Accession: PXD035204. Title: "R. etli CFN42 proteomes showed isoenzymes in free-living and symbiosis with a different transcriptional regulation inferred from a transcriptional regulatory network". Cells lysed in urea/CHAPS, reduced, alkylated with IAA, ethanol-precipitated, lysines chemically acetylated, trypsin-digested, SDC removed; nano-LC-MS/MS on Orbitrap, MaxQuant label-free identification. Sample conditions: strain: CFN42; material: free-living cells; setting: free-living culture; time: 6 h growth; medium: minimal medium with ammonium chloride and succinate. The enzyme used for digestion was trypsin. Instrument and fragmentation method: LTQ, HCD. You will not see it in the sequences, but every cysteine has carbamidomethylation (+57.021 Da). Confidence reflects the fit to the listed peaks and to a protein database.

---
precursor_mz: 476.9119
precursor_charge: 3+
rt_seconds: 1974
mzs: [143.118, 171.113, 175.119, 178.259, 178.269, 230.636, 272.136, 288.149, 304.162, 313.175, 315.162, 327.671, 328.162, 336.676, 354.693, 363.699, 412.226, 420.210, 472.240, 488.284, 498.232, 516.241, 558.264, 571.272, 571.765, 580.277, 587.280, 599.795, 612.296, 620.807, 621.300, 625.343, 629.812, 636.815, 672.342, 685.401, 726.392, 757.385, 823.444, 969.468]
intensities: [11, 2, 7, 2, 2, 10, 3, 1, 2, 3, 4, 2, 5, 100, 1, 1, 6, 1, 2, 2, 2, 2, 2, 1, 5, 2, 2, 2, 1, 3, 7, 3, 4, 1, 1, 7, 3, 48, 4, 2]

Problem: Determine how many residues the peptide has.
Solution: 12 residues in total.

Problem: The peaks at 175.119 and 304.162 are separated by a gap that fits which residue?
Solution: That is a gap of 129.043, so it matches glutamate (E) (residue mass 129.043).

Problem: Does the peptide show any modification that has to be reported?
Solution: No, none.

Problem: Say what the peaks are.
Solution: a2 at 143.118, b2 at 171.113, y1 at 175.119, y3²⁺ at 230.636, int. DR at 272.136, y4²⁺ at 288.149, y2 at 304.162, y5-H2O²⁺ at 327.671, y5-NH3²⁺ at 328.162, y5²⁺ at 336.676, y10³⁺ at 420.210, y7²⁺ at 472.240, int. PDRE at 498.232, y4-NH3 at 558.264, y9-H2O²⁺ at 571.272, y9-NH3²⁺ at 571.765, y9²⁺ at 580.277, y10-H2O²⁺ at 620.807, y10-NH3²⁺ at 621.300, y10²⁺ at 629.812, y5 at 672.342, b7 at 757.385, b9 at 969.468

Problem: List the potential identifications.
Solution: GIVTDRDPDRER [99%]
Apparently also in the isolation window: MPTHEIAR (2+, m/z 477.75): y4 at 488.284, y5 at 625.343, y6 at 726.392, y7 at 823.444